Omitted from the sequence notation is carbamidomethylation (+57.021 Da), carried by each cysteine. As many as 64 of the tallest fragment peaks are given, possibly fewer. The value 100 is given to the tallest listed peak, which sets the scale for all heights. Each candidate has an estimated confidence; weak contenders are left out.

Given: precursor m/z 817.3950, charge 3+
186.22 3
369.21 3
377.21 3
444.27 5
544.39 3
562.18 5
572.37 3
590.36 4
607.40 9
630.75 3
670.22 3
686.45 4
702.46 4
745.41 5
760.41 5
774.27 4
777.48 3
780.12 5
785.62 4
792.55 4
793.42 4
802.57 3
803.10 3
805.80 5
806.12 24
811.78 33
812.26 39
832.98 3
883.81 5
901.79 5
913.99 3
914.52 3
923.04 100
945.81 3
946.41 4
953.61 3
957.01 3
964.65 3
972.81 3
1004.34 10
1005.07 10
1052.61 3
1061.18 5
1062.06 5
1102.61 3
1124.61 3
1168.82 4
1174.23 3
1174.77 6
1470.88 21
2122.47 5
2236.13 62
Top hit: LTDNYPYIVIDNEAGMEHISR
Posterior probability: 0.90
Mods: none
Elemental formula: C107H164N28O36S
Monoisotopic mass: 2449.1584 Da
Intensity explained: 29%
Backbone bonds with an ion: 8 of 20
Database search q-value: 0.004
Organism: Desulfonema limicola
Precursor neutral mass: 2449.163 Da
Stretches of unproven order: P6-Y7, V9-D11, N12-R21
Annotation: y19 = 2236.13, y13 = 1470.88, y17^2+ = 1004.34, b5 = 607.40, b10-H2O = 1174.77, y18^2+ = 1061.18, b4 = 444.27, y20^3+ = 780.12, y14^2+ = 792.55, b5-NH3 = 590.36, y10^2+ = 572.37, b14-H2O^2+ = 802.57

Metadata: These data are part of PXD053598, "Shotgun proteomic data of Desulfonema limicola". Organism(s): Desulfonema limicola str. Jadebusen. Peptides were produced with trypsin as the protease. Instrument for these spectra: Bruker Daltonics amaZon series. Low-resolution MS/MS; allow 0.5 m/z on fragment masses.